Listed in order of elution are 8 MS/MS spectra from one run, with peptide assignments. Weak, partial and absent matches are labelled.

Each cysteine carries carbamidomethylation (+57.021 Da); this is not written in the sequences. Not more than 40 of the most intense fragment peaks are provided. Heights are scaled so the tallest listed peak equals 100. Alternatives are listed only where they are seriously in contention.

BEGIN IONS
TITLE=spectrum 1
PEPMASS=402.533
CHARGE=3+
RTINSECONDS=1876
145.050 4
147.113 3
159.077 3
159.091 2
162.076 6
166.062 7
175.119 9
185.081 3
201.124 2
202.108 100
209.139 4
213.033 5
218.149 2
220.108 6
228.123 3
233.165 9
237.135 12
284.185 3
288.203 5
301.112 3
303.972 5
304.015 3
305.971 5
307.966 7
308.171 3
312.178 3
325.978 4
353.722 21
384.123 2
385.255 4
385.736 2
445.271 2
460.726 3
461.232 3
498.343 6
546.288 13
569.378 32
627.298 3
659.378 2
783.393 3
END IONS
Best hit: DAVHGVWEHR (90%)
Formula: C53H76N18O15
Intensity explained: 9%
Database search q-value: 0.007
Protein: Uncharacterized protein isoform X1 (ganaba, A0AC58JGY4)
Organism: Danio rerio
Order not fixed by the main ion series: D1-V3, G5-V6, W7-E8
Fragment annotation: 175.119 -> y1; 312.178 -> y2; 783.393 -> y6; 159.077 -> a2; 461.232 -> y7++ 13C; 627.298 -> y4; 460.726 -> y7++; 159.091 -> imm. W
Probably co-isolated: VHAIPLR [z=2] - 237.135 -> b2; 288.203 -> y2; 308.171 -> b3; 385.255 -> y3; 498.343 -> y4; 569.378 -> y5

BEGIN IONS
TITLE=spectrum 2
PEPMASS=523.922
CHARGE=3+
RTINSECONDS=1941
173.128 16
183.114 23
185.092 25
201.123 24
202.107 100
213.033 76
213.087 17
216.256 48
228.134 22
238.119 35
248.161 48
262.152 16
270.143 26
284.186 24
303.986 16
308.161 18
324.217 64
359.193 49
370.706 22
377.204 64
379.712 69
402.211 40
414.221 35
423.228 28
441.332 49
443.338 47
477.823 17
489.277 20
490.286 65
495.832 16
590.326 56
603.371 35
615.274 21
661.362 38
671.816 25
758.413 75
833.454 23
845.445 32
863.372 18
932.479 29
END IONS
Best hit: VQISAAHTDEDIDR (60%)
Fragment annotation: 671.816 -> y12++; 228.134 -> b2; 615.274 -> y11++; 863.372 -> y7
Probably co-isolated: LSSPATLNSR [z=2] - 201.123 -> b2; 262.152 -> y2; 489.277 -> y4; 590.326 -> y5; 661.362 -> y6; 758.413 -> y7; 845.445 -> y8; 932.479 -> y9

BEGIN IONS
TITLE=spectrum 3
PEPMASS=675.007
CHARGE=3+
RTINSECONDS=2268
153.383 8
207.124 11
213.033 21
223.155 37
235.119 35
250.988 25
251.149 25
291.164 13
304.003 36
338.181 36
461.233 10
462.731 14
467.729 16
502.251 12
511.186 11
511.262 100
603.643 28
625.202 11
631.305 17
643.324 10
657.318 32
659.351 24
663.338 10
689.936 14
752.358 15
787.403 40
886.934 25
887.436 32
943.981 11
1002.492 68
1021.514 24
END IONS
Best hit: HILDTHGLDPHQATASGPR (90%)
Formula: C86H135N29O28
Intensity explained: 58%
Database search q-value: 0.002
Protein: Dihydrolipoamide acetyltransferase component of pyruvate dehydrogenase complex (pdhx, F1R0J8)
Organism: Danio rerio
Order not fixed by the main ion series: H1-I2, L3-D9, A13-R19
Fragment annotation: 511.262 -> y10++; 1002.492 -> b9; 787.403 -> y8; 223.155 -> a2; 235.119 -> int PH; 887.436 -> y17++ 13C; 251.149 -> b2; 886.934 -> y17++; 1021.514 -> y10; 659.351 -> y7; 462.731 -> y9++; 502.251 -> y10-H2O++; 207.124 -> int PH-CO

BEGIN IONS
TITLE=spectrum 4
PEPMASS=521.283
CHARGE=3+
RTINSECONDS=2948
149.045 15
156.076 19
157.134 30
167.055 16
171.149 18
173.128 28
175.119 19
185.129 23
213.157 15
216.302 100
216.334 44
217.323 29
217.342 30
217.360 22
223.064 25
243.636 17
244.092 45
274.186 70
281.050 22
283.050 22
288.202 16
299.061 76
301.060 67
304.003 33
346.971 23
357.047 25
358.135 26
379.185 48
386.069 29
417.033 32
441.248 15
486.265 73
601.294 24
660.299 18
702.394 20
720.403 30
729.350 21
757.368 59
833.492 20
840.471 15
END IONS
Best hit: VVSHPSLLQDPDVR (90%)
Formula: C68H112N20O22
Intensity explained: 24%
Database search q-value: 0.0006
Protein: Sorting nexin-1 (snx1a, B3DKJ3)
Organism: Danio rerio
Order not fixed by the main ion series: V1-L7, P11-D12
Fragment annotation: 486.265 -> y4; 274.186 -> y2; 720.403 -> b7; 601.294 -> y5; 729.350 -> y6; 702.394 -> b7-H2O; 833.492 -> b8; 175.119 -> y1; 171.149 -> a2; 243.636 -> y4++

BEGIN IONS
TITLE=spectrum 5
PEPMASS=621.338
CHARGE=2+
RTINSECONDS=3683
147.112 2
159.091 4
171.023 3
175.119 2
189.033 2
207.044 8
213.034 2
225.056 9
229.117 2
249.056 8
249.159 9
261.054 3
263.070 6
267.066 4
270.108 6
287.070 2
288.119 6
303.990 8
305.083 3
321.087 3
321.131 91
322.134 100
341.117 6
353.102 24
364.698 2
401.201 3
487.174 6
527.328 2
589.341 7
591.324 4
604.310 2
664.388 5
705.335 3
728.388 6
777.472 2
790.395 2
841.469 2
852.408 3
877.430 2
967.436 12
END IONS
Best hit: DTALLHGVLM(ox)R (90%)
Formula: C53H92N16O16S
Intensity explained: 13%
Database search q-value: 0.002
Protein: Glutathione synthetase (gss, Q5XJT8)
Organism: Danio rerio
Order not fixed by the main ion series: D1-A3, G7-M10
Fragment annotation: 589.341 -> parent-CH4SO++; 288.119 -> b3; 728.388 -> y6; 270.108 -> b3-H2O; 664.388 -> y6-CH4SO; 591.324 -> y5; 401.201 -> b4; 527.328 -> y5-CH4SO; 841.469 -> y7; 777.472 -> y7-CH4SO; 175.119 -> y1; 364.698 -> y6++

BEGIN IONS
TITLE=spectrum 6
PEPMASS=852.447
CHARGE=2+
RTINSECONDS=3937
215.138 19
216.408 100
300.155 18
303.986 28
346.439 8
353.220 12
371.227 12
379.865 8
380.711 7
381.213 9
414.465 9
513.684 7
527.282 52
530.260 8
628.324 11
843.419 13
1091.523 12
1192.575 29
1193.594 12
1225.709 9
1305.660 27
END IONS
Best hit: ELGVITYNVSTPPGEK (90%)
Formula: C76H122N18O26
Intensity explained: 49%
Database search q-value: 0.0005
Protein: Valine--tRNA ligase (vars1, F1Q740)
Organism: Danio rerio
Order not fixed by the main ion series: E1-G3, Y7-S10, P12-K16
Fragment annotation: 527.282 -> y5; 1192.575 -> y11; 1305.660 -> y12; 215.138 -> a2; 300.155 -> b3; 843.419 -> parent-H2O++; 1091.523 -> y10; 371.227 -> int GVIT; 628.324 -> y6; 381.213 -> b4-H2O

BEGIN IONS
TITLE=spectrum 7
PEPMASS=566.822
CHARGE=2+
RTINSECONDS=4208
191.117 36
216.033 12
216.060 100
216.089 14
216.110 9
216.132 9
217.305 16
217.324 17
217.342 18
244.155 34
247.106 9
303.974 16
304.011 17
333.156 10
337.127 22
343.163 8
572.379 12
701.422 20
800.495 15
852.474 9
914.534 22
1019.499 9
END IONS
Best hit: AFNVELAQIK (90%)
Formula: C52H85N13O15
Intensity explained: 28%
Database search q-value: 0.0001
Protein: NADH dehydrogenase (ubiquinone) complex I, assembly factor 6 (ndufaf6, A0A8M9P823)
Organism: Danio rerio
Order not fixed by the main ion series: A1-F2, L6-K10
Fragment annotation: 191.117 -> a2; 914.534 -> y8; 701.422 -> y6; 800.495 -> y7; 572.379 -> y5; 333.156 -> b3; 343.163 -> int NVE

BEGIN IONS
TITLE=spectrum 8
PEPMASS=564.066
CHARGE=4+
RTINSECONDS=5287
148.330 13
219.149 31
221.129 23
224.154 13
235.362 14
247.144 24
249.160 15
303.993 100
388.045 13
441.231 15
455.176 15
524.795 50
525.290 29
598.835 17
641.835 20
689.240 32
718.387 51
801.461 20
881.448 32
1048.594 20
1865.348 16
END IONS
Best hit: LPVHVPTGVASFPNELLHTPK (60%)
Fragment annotation: 718.387 -> y13-NH3++; 524.795 -> y9++; 641.835 -> y11++; 1048.594 -> y9; 801.461 -> b8

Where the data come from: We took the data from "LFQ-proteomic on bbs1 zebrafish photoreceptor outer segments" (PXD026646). Taxonomy: Danio rerio. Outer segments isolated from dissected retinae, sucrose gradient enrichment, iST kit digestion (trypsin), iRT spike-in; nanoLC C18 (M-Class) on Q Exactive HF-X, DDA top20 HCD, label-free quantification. Sample details: material: photoreceptor outer segments (retina); genotype: bbs1 knockout; time: adult, 5 months; extract: sucrose gradient enriched outer segments. The digestion used trypsin. MS2 fragmentation method: HCD.